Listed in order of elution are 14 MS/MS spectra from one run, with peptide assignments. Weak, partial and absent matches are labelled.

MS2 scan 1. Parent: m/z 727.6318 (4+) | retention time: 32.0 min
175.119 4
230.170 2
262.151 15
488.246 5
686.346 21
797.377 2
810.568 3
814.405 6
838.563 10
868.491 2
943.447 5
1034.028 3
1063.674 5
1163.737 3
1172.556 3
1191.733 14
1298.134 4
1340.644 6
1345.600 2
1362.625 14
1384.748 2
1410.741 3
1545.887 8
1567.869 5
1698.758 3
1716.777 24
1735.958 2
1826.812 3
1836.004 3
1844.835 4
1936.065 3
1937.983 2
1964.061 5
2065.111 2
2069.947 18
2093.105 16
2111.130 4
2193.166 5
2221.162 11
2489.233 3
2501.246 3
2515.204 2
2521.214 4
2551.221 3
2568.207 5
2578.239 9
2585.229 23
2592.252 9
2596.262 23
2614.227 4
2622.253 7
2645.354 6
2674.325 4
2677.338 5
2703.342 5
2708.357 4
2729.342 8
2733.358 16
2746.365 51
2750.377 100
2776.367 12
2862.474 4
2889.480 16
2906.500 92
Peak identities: 175.119 is y1 +R | 262.151 is y2 +S | 488.246 is y4 +PE | 686.346 is y6 +PT | 814.405 is y7 +Q | 943.447 is y8 +E | 1172.556 is y10 +TQ | 1340.644 is y12 +PA | 1716.777 is y16 | 1844.835 is y17 +Q | 2069.947 is y19 +PQ | 838.563 is b2 +[TMTpro]-TK[TMTpro] | 1063.674 is b4 +PQ | 1191.733 is b5 +Q | 1567.869 is b9 | 1735.958 is b11 +PA | 797.377 is y7-NH3 | 1698.758 is y16-H2O | 1826.812 is y17-H2O | 810.568 is a2 | 1163.737 is a5
Best match: [TMTpro]-TK[TMTpro]PQQPAGEPATQEQPTPESR plus a sodium ion in place of a proton (+21.982 Da), site not determined - 90%

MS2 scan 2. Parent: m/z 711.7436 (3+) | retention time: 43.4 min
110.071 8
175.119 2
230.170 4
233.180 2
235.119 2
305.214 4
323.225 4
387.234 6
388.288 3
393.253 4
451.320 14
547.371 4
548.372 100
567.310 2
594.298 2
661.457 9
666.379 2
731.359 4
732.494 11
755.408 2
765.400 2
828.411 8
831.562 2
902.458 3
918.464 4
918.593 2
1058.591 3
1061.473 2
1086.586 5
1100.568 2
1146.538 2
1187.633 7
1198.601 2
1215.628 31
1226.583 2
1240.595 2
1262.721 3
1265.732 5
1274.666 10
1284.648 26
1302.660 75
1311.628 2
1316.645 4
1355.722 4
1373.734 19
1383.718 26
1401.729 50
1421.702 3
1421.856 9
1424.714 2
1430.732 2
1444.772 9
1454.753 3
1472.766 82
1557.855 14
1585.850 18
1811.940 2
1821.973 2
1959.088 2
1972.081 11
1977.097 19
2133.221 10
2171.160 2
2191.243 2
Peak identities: 451.320 is y1 +K[TMTpro] | 548.372 is y2 +P | 661.457 is y3 +L | 732.494 is y4 +A | 831.562 is y5 +V | 918.593 is y6 +S | 1262.721 is y9 +SQE | 1086.586 is b7 | 1215.628 is b8 +E | 1302.660 is b9 +S | 1401.729 is b10 +V | 1472.766 is b11 +A | 1585.850 is b12 +L | 666.379 is y10-H2O++ | 1557.855 is y12-H2O | 1198.601 is b8-NH3 | 1284.648 is b9-H2O | 1383.718 is b10-H2O | 1454.753 is b11-H2O | 1058.591 is a7 | 1187.633 is a8 | 1274.666 is a9 | 1373.734 is a10 | 1444.772 is a11 | 2133.221 is precursor | 305.214 is intact tag
Best match: [TMTpro]-PRPESSQESVALPK[TMTpro] - 98%
Cleavages seen: 8 of 13; Order not fixed by the main ion series: P1-S5, S6-Q7

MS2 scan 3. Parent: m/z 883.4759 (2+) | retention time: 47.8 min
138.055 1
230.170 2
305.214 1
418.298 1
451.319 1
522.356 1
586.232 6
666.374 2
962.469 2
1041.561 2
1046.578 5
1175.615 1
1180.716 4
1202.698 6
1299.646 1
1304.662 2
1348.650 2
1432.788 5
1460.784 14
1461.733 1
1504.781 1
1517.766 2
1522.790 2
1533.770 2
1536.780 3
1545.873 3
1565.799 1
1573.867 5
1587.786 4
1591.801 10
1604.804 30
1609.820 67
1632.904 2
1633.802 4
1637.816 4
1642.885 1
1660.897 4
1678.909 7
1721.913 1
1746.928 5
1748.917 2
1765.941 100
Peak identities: 586.232 is y5 | 1348.650 is y9 | 418.298 is b1 +[TMTpro]-L | 1180.716 is b5 | 1460.784 is b7 +EE[Cation:Na] | 1573.867 is b8 +I | 1660.897 is b9 +S | 1642.885 is b9-H2O | 1432.788 is a7 | 1545.873 is a8 | 1632.904 is a9 | 1765.941 is precursor | 305.214 is intact tag
Best match: [TMTpro]-LNK[TMTpro]TDEEISS, carrying a sodium ion in place of a proton (+21.982 Da) at an undetermined site - 40%

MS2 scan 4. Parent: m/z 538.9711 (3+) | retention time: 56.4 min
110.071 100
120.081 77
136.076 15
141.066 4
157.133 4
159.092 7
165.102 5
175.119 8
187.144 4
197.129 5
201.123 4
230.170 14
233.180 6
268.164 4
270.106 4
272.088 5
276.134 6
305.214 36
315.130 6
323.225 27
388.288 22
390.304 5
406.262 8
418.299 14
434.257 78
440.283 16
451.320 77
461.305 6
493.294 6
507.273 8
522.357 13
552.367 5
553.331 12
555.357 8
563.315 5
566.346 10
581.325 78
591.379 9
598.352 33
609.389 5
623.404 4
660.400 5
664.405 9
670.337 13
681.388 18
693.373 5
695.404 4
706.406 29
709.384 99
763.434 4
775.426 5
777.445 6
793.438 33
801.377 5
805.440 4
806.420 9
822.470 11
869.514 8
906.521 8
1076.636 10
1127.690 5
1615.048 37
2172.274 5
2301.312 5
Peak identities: 451.320 is y1 +K[TMTpro] | 522.357 is y2 +A | 609.389 is y3 +S | 706.406 is y4 +D[Dehydrated] | 793.438 is y5 +S | 906.521 is y6 +L | 434.257 is b1 +[TMTpro]-E | 581.325 is b2 +F | 709.384 is b3 +Q | 822.470 is b4 +L | 591.379 is y3-H2O | 775.426 is y5-H2O | 563.315 is b2-H2O | 805.440 is b4-NH3 | 406.262 is a1 | 553.331 is a2 | 681.388 is a3 | 201.123 is internal LS | 272.088 is internal SD[Dehydrated]S | 276.134 is internal FQ | 120.081 is Imm-F | 305.214 is intact tag
Best match: [TMTpro]-EFQLSD[Dehydrated]SAK[TMTpro] - 60%; [TMTpro]-EFQLS[Dehydrated]DSAK[TMTpro] - 20%; [TMTpro]-EFQLSDS[Dehydrated]AK[TMTpro] - 10%

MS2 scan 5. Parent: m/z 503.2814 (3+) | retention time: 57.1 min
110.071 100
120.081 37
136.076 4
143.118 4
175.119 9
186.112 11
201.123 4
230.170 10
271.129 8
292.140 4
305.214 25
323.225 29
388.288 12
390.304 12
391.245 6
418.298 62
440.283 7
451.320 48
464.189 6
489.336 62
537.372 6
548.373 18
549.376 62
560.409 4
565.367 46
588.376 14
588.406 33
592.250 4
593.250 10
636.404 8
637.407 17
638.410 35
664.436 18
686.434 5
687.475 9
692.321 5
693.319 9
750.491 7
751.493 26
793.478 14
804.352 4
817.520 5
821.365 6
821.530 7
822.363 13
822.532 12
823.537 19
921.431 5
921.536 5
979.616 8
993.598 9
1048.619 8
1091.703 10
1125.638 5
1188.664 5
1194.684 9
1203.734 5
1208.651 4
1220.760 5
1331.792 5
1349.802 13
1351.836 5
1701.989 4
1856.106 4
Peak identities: 175.119 is y1 +R | 464.189 is y3 +C[Carbamidomethyl]E | 592.250 is y4 +Q | 418.298 is b1 +[TMTpro]-L | 489.336 is b2 +A | 588.406 is b3 +V | 687.475 is b4 +V | 390.304 is a1 | 560.409 is a3 | 305.214 is intact tag | 593.250 is y4 M+1
Best match: [TMTpro]-LAVVEVQC[Carbamidomethyl]ER via the M+1 peak - 99%
Cleavages seen: 7 of 9; Order not fixed by the main ion series: E5-V6, C8-E9

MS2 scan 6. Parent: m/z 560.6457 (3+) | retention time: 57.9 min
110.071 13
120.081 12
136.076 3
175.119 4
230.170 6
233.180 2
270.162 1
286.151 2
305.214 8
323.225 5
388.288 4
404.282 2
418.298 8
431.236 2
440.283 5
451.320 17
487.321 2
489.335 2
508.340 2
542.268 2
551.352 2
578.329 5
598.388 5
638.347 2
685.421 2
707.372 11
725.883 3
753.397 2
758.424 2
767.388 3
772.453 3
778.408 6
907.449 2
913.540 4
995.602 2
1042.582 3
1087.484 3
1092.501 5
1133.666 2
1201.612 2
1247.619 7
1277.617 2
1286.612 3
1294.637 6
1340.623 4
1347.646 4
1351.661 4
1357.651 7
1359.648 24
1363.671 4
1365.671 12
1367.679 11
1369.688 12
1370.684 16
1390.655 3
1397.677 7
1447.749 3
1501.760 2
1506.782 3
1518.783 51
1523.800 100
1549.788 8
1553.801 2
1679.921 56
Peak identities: none made
Best match: not identified

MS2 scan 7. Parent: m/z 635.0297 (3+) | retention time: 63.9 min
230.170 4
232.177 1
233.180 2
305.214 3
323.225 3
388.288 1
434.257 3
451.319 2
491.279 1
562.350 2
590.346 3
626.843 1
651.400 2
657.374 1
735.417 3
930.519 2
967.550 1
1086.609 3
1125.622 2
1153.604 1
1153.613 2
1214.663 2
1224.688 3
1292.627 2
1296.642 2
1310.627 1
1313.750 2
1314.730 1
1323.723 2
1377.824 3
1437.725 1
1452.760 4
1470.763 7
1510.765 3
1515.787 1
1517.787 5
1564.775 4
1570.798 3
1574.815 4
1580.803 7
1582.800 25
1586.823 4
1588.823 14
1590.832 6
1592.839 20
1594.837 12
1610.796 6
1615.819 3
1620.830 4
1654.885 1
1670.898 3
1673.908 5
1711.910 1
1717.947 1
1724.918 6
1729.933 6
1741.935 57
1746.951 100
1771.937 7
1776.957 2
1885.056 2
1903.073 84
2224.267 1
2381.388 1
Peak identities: none made
Best match: unassigned

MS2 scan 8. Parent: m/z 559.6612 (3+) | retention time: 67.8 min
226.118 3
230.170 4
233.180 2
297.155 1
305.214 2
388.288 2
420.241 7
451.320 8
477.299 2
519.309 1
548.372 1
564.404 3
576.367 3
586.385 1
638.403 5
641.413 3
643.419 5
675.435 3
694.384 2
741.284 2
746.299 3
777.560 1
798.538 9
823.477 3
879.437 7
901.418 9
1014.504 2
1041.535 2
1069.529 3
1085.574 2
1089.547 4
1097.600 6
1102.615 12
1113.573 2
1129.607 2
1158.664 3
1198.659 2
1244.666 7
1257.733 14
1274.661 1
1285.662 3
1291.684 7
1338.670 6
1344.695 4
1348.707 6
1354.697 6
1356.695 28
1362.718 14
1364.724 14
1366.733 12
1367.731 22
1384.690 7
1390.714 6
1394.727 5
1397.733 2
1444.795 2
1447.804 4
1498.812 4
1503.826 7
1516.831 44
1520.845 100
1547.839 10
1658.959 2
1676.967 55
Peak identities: 451.320 is y1 +K[TMTpro] | 564.404 is y2 +I | 1158.664 is y8 | 1257.733 is y9 +V | 420.241 is b1 +[TMTpro]-D | 519.309 is b2 +V | 901.418 is b6 | 1014.504 is b7 +L | 1113.573 is b8 +V | 1085.574 is a8 | 1676.967 is precursor | 305.214 is intact tag
Best match: [TMTpro]-DVSSADLVIK[TMTpro] and a sodium ion in place of a proton (+21.982 Da), position not fixed by the fragments - 40%

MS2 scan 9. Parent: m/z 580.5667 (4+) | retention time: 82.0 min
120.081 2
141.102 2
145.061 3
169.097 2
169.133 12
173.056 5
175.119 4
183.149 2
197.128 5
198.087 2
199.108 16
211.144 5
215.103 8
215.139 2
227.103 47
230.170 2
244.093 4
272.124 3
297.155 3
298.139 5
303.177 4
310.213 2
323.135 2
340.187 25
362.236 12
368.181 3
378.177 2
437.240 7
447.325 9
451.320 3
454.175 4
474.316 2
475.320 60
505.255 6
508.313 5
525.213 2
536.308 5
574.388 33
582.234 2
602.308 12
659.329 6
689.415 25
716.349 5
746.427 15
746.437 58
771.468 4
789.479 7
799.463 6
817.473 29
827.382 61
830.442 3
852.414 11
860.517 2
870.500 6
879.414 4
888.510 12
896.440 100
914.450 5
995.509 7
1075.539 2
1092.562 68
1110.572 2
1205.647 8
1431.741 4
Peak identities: 175.119 is y1 +R | 303.177 is y3 +GA | 505.255 is y5 +MA | 602.308 is y6 +P | 659.329 is y7 +G | 716.349 is y8 +G | 914.450 is y10 +PT | 1110.572 is y12 +PV | 362.236 is b1 +[TMTpro]-G | 475.320 is b2 +I | 574.388 is b3 +V | 799.463 is b6 +N[Ammonia-loss]GA | 870.500 is b7 +A | 896.440 is y10-H2O | 995.509 is y11-H2O | 1092.562 is y12-H2O | 1205.647 is y13-H2O | 1431.741 is y15-H2O | 447.325 is a2 | 771.468 is a6 | 141.102 is internal AP-CO | 169.097 is internal AP | 169.133 is internal PV-CO | 183.149 is internal LP-CO | 197.128 is internal PV | 199.108 is internal PT | 211.144 is internal LP | 227.103 is internal PE | 297.155 is internal GAAP | 298.139 is internal APE | 310.213 is internal LPV | 340.187 is internal PEL | 437.240 is internal PELP | 536.308 is internal PELPV
Best match: [TMTpro]-GIVN[Ammonia-loss]GAAPELPVPTGGPMAGAR - 70%

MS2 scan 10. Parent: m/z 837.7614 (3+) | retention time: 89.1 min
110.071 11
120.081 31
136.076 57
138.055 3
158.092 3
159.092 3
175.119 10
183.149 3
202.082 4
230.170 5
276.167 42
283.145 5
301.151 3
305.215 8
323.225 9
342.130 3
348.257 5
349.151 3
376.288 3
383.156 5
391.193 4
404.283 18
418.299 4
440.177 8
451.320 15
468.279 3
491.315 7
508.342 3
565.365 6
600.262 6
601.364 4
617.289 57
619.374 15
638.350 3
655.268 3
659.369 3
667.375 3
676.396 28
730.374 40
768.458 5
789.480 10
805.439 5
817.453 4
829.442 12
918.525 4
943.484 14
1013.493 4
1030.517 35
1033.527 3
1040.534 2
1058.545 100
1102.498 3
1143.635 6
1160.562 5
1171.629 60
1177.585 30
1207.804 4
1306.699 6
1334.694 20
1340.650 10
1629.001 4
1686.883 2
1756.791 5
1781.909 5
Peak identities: 175.119 is y1 +R | 276.167 is y2 +T | 391.193 is y3 +D | 617.289 is y5 +PE | 730.374 is y6 +L | 829.442 is y7 +V | 943.484 is y8 +N | 1030.517 is y9 +S | 1177.585 is y10 +F | 1340.650 is y11 +Y | 404.283 is b1 +[TMTpro]-V | 491.315 is b2 +S | 619.374 is b3 +Q | 676.396 is b4 +G | 789.480 is b5 +L | 1058.545 is b8 +N[Ammonia-loss]GD | 1171.629 is b9 +L | 1334.694 is b10 +Y | 1781.909 is b14 | 158.092 is y1-NH3 | 600.262 is y5-NH3 | 1013.493 is y9-NH3 | 1160.562 is y10-NH3 | 601.364 is b3-H2O | 659.369 is b4-NH3 | 1040.534 is b8-H2O | 376.288 is a1 | 1143.635 is a9 | 1306.699 is a10 | 202.082 is internal SN | 301.151 is internal SNV | 342.130 is internal PED | 349.151 is internal FSN | 383.156 is internal LN[Ammonia-loss]GD | 120.081 is Imm-F | 136.076 is Imm-Y | 305.215 is intact tag
Best match: [TMTpro]-VSQGLN[Ammonia-loss]GDLYFSNVLPEDTR - 70%

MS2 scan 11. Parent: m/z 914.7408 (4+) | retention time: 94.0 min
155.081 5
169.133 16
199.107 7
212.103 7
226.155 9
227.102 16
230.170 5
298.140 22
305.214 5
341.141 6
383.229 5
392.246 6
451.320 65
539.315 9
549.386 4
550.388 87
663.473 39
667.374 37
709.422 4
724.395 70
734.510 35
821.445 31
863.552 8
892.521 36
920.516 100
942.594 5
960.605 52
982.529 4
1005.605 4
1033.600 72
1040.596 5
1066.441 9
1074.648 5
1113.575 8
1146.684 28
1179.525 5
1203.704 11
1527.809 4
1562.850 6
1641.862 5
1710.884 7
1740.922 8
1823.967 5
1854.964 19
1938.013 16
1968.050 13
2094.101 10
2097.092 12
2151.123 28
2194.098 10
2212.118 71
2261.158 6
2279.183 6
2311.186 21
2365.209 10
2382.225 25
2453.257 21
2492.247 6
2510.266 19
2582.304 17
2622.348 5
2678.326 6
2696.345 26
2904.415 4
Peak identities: 451.320 is y1 +K[TMTpro] | 550.388 is y2 +V | 663.473 is y3 +I | 734.510 is y4 +A | 863.552 is y5 +E | 960.605 is y6 +P | 1074.648 is y7 +N | 1710.884 is y13 | 1823.967 is y14 +I | 1938.013 is y15 +N | 2094.101 is y17 +GV | 2151.123 is y18 +G | 2279.183 is y19 +Q | 2510.266 is y22 +GSS | 392.246 is b1 +[TMTpro]-S | 539.315 is b2 +F | 667.374 is b3 +Q | 724.395 is b4 +G | 821.445 is b5 +P | 920.516 is b6 +V | 1033.600 is b7 +L | 1146.684 is b8 +I | 1203.704 is b9 +G | 1562.850 is b13 | 2097.092 is b18 | 2212.118 is b19 +D | 2311.186 is b20 +V | 2382.225 is b21 +A | 2453.257 is b22 +A | 2582.304 is b23 +E | 2696.345 is b24 +N | 942.594 is y6-H2O | 2261.158 is y19-H2O | 2492.247 is y22-H2O | 2194.098 is b19-H2O | 2365.209 is b21-NH3 | 2678.326 is b24-H2O | 2904.415 is b26-H2O | 892.521 is a6 | 1005.605 is a7 | 155.081 is internal GP | 199.107 is internal PE-CO | 212.103 is internal NP | 227.102 is internal PE | 298.140 is internal PEA | 305.214 is intact tag
Best match: [TMTpro]-SFQGPVLIGSSQGGVNIEDVAAENPEAIVK[TMTpro], carrying a sodium ion in place of a proton (+21.982 Da) at an undetermined site - 90%

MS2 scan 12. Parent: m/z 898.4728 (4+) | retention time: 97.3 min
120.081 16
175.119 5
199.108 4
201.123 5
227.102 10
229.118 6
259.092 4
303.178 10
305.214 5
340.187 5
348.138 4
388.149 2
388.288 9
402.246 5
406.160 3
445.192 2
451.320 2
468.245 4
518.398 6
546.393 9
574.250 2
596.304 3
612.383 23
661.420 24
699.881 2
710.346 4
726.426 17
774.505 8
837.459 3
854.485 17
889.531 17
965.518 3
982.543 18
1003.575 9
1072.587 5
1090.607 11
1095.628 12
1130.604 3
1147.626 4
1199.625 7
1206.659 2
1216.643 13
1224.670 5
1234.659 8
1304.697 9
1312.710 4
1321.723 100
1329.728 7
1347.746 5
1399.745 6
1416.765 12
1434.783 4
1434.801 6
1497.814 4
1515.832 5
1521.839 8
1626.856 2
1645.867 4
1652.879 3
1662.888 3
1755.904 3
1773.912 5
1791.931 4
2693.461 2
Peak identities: 175.119 is y1 +R | 303.178 is y2 +Q | 402.246 is y3 +V | 612.383 is y5 +PL | 726.426 is y6 +N | 854.485 is y7 +Q | 982.543 is y8 +Q | 1095.628 is y9 +L | 1224.670 is y10 +E | 1321.723 is y11 +P | 1434.801 is y12 +L | 1521.839 is y13 +S | 1652.879 is y14 +M | 546.393 is b2 +K[TMTpro]L | 661.420 is b3 +D | 774.505 is b4 +L | 889.531 is b5 +D | 1003.575 is b6 +N | 1090.607 is b7 +S | 1147.626 is b8 +G | 1234.659 is b9 +S | 1347.746 is b10 +L | 1434.783 is b11 +S | 1662.888 is b13 +VE | 1791.931 is b14 +E | 837.459 is y7-NH3 | 965.518 is y8-NH3 | 1206.659 is y10-H2O | 1304.697 is y11-NH3 | 1072.587 is b7-H2O | 1130.604 is b8-NH3 | 1216.643 is b9-H2O | 1329.728 is b10-H2O | 1416.765 is b11-H2O | 1515.832 is b12-H2O | 1645.867 is b13-NH3 | 1773.912 is b14-H2O | 518.398 is a2 | 199.108 is internal PE-CO | 201.123 is internal SL | 227.102 is internal PE | 229.118 is internal LD | 259.092 is internal EE | 340.187 is internal LPE | 388.149 is internal EEF-H2O | 406.160 is internal EEF | 445.192 is internal SVEE | 468.245 is internal PELQ | 596.304 is internal PELQQ | 710.346 is internal PELQQN | 120.081 is Imm-F | 305.214 is intact tag
Best match: K[TMTpro]LDLDNSGSLSVEEFMSLPELQQNPLVQR - 99%
Cleavages seen: 25 of 28; Order not fixed by the main ion series: K1-L2, V12-E13, P25-L26

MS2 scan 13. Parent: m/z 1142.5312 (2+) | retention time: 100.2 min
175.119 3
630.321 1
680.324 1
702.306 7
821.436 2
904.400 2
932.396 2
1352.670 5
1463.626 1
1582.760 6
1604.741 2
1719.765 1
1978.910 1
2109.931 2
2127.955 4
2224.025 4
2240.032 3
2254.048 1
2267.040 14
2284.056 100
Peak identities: 175.119 is y1 +R | 821.436 is y7 | 1352.670 is y12 | 1582.760 is y14 +TE | 702.306 is b3 +[TMTpro]-ME[Cation:Na]D | 932.396 is b5 +TE | 1463.626 is b10 | 1978.910 is b15 | 2109.931 is b16 +M | 904.400 is a5 | 2284.056 is precursor
Best match: [TMTpro]-MEDTEPFSAELLSAMMR + a sodium ion in place of a proton (+21.982 Da) (site open) - 40%

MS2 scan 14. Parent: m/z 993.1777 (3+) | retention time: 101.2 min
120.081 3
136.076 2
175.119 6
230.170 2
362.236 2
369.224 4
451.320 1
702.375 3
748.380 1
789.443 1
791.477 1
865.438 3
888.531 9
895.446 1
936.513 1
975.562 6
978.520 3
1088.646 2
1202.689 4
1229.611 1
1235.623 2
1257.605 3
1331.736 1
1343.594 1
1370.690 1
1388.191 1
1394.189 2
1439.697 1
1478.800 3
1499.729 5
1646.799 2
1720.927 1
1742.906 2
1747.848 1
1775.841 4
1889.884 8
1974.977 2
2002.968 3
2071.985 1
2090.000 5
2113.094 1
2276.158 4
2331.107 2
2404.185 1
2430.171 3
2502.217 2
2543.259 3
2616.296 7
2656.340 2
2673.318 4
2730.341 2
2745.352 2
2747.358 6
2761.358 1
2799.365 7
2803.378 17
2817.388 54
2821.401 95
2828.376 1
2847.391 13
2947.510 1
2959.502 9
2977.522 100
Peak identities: 175.119 is y1 +R | 791.477 is y7 | 888.531 is y8 +P | 975.562 is y9 +S | 1088.646 is y10 +L | 1202.689 is y11 +N | 1331.736 is y12 +E | 1478.800 is y13 +F | 1720.927 is y15 +IE | 2113.094 is y18 +IQE[Cation:Na] | 2276.158 is y19 +Y | 2616.296 is y22 +PNE | 362.236 is b1 +[TMTpro]-G | 702.375 is b4 +PNE | 865.438 is b5 +Y | 978.520 is b6 +I | 1257.605 is b8 +QE[Cation:Na] | 1370.690 is b9 +I | 1499.729 is b10 +E | 1646.799 is b11 +F | 1775.841 is b12 +E | 1889.884 is b13 +N | 2002.968 is b14 +L | 2090.000 is b15 +S | 2331.107 is b18 +PGS | 2430.171 is b19 +V | 2543.259 is b20 +I | 2656.340 is b21 +I | 2502.217 is y21-NH3 | 2071.985 is b15-H2O | 1229.611 is a8 | 1747.848 is a12 | 1974.977 is a14 | 2977.522 is precursor | 120.081 is Imm-F | 136.076 is Imm-Y
Best match: [TMTpro]-GPNEYIQEIEFENLSPGSVIIFR with a sodium ion in place of a proton (+21.982 Da); the site is not settled - 90%

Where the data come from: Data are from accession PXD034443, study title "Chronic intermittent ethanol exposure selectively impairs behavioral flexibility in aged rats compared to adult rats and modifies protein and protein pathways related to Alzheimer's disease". Organism: Rattus norvegicus. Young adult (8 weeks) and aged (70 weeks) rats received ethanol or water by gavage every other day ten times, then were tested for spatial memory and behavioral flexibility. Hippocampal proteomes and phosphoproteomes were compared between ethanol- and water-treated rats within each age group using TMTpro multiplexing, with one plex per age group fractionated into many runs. The sample: material: hippocampus; time: young adult (8 weeks old at start); tmt mix: ethanol gavage and water gavage rats; fraction: 24. The proteins were cleaved with trypsin. The mass spectrometer used for acquisition was Q Exactive HF.